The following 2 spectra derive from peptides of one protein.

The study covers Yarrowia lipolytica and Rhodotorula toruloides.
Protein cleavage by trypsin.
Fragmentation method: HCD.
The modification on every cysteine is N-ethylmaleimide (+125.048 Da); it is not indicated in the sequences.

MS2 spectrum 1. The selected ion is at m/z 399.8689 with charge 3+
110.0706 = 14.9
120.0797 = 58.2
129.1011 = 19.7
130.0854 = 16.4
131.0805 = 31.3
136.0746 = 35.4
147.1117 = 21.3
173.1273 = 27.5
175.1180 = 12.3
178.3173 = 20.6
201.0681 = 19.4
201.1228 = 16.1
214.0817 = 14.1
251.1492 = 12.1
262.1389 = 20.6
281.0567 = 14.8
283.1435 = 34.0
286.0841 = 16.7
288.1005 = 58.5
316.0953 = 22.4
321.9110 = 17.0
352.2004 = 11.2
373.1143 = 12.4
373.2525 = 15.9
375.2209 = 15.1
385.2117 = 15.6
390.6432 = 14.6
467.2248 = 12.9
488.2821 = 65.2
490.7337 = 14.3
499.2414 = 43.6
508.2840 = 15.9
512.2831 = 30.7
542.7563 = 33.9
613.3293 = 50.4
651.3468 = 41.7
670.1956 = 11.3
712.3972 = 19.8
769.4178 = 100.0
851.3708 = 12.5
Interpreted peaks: 147.1117 = y1 | 262.1389 = y2 | 375.2209 = y3 | 512.2831 = y4 | 613.3293 = y5 | 712.3972 = y6 | 769.4178 = y7 | 385.2117 = y7++ | 499.2414 = y8++ | 542.7563 = y9++ | 201.1228 = b2 | 129.1011 = y1-H2O | 130.0854 = y1-NH3 | 173.1273 = a2 | 251.1492 = internal HL | 286.0841 = internal CG | 288.1005 = internal SC-CO | 316.0953 = internal SC | 373.1143 = internal SCG | 467.2248 = internal THLD | 110.0706 = Imm-H
Shortlist:
1) LSCGVTHLDK 99%

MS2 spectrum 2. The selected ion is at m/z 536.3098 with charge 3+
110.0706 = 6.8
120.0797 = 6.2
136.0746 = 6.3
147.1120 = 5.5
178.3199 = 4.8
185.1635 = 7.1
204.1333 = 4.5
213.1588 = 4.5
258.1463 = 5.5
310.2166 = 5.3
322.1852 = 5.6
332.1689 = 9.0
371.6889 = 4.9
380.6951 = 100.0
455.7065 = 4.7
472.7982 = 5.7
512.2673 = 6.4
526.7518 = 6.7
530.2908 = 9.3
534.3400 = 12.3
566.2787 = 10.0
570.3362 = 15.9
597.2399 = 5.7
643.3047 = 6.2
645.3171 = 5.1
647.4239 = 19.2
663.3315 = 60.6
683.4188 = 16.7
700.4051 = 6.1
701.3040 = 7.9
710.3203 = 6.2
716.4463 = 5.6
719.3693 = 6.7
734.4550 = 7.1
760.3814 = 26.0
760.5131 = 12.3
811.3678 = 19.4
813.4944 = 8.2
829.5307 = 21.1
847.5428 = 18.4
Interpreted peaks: 147.1120 = y1 | 566.2787 = y6 | 663.3315 = y7 | 332.1689 = y7++ | 760.3814 = y8 | 380.6951 = y8++ | 213.1588 = b2 | 534.3400 = b5 | 647.4239 = b6 | 760.5131 = b7 | 847.5428 = b8 | 472.7982 = b9++ | 645.3171 = y7-H2O | 371.6889 = y8-H2O++ | 829.5307 = b8-H2O | 185.1635 = a2 | 322.1852 = internal LHA | 110.0706 = Imm-H
Shortlist:
1) LVLHALLSPPSSSASK 99%

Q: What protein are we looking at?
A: Thioredoxin family protein (FGENESH: predicted gene_5.563, A0A0K3CF02, Rhodotorula toruloides).

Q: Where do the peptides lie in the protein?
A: LSCGVTHLDK (80-89), LVLHALLSPPSSSASK (515-530).

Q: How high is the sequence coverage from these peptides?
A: Sequence coverage is 4% (26 of 670 residues).